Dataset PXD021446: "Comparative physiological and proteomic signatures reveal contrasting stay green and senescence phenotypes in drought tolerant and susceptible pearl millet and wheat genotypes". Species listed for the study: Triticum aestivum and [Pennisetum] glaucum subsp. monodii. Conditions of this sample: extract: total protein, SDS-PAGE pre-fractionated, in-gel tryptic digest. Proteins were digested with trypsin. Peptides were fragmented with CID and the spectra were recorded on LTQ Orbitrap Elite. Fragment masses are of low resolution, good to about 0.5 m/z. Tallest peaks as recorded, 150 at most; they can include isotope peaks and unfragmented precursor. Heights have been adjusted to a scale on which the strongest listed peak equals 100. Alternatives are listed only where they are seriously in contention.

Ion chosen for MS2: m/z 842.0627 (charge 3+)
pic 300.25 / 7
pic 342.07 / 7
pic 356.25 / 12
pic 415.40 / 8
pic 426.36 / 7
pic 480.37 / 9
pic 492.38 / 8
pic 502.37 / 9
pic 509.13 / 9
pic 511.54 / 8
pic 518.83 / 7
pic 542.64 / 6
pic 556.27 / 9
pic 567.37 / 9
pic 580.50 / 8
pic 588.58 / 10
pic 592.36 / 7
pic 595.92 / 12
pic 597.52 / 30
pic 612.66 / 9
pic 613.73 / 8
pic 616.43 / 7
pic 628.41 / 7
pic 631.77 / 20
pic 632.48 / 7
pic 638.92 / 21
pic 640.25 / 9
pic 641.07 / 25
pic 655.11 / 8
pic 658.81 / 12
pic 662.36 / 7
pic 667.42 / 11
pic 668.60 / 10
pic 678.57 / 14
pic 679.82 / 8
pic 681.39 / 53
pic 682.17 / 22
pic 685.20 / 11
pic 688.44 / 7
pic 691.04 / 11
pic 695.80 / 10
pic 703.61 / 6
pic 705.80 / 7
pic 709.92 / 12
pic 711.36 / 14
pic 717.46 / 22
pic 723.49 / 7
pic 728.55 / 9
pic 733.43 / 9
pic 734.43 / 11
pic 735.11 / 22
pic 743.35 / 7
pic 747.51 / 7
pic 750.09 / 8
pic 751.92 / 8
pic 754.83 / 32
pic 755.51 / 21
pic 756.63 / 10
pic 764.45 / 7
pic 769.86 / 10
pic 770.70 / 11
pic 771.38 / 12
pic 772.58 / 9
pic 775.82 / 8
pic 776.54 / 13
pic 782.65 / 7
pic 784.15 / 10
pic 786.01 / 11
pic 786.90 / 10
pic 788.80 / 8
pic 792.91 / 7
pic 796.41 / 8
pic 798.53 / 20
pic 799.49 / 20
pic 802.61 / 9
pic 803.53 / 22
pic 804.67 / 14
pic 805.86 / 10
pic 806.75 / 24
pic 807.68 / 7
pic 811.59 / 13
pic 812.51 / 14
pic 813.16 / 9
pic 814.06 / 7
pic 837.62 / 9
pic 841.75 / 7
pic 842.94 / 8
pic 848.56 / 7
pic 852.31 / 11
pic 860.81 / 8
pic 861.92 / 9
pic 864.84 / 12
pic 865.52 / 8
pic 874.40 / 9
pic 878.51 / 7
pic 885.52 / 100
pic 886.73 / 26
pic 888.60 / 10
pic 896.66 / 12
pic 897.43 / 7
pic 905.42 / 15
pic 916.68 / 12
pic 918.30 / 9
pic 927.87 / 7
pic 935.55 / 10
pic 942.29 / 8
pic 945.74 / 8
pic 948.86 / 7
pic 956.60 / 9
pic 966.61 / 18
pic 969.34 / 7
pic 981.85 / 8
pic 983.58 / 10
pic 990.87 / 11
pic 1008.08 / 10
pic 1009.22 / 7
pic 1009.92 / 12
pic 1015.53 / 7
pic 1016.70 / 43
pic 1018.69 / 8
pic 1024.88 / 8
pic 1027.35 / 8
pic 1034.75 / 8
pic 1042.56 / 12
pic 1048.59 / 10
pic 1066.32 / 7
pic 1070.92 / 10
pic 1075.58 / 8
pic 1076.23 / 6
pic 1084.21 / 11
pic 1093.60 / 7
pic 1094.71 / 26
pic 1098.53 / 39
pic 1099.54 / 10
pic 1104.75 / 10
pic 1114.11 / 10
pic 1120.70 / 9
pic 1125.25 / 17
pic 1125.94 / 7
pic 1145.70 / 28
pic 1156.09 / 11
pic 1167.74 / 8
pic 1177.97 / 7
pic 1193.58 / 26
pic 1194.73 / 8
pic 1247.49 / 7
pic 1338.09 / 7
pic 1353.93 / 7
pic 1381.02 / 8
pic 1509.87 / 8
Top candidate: [Acetyl]-ATGGDHAAEELVSVEMPAPEGWTK, probability 90%
Mods: acetylation on the N-terminus; Elemental formula: C109H166N28O39S; Mass error: +3.0 ppm; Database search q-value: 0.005; Protein: MBD6-5AS (LOC123102084, A0A125RLL8); Residues whose order the peaks leave open: A1-G4, D5-A8, E9-L11, P17-A18, P19-K24
What each peak is: 426.36 b5-H2O | 597.52 b12++ | 641.07 b13++ | 681.39 b14-H2O++ | 717.46 y6 | 723.49 b8 | 754.83 b15++ | 885.52 y8 | 1016.70 y9 | 1094.71 b11 | 1098.53 y20++ | 1145.70 y10 | 1193.58 b12 | 1194.73 b12 isotope